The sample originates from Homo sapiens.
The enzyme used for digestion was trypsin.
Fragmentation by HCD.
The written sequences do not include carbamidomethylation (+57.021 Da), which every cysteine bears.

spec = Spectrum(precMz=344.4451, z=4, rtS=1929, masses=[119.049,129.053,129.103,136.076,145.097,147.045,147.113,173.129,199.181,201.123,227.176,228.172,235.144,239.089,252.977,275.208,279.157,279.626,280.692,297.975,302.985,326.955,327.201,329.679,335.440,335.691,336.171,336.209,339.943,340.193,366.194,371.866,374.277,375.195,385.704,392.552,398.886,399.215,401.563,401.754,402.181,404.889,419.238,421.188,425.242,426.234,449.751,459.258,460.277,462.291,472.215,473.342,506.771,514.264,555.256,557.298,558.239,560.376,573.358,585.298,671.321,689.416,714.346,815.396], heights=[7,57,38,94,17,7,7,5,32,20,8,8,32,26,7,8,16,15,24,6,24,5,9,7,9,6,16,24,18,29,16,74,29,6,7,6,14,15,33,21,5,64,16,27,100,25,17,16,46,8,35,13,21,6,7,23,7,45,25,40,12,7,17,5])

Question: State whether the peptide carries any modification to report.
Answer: No.

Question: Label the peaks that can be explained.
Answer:
| m/z | ion |
|---|---|
| 425.242 | y11+++ |
| 560.376 | y5 |
| 129.103 | y1-H2O |
| 472.215 | internal ARED |
| 401.563 | y10+++ |
| 374.277 | y3 |
| 340.193 | p-H2O++++ 13C |
| 336.209 | y6-H2O++ |
| 280.692 | y5++ |
| 401.754 | y7++ |
| 339.943 | p-H2O++++ |
| 145.097 | a2 |
| 473.342 | y4 |
| 275.208 | y2 |
| 689.416 | y6 |
| 555.256 | b5-H2O |
| 147.113 | y1 |
| 514.264 | internal REDL |
| 815.396 | b7 |

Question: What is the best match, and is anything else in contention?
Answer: TAREDLESVVKK - near certain

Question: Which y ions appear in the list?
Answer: y1, y2, y3, y4, y5, y6, y7, y10 and y11.

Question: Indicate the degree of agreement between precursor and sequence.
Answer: Error in ppm: -0.1 (calculated m/z 344.4451).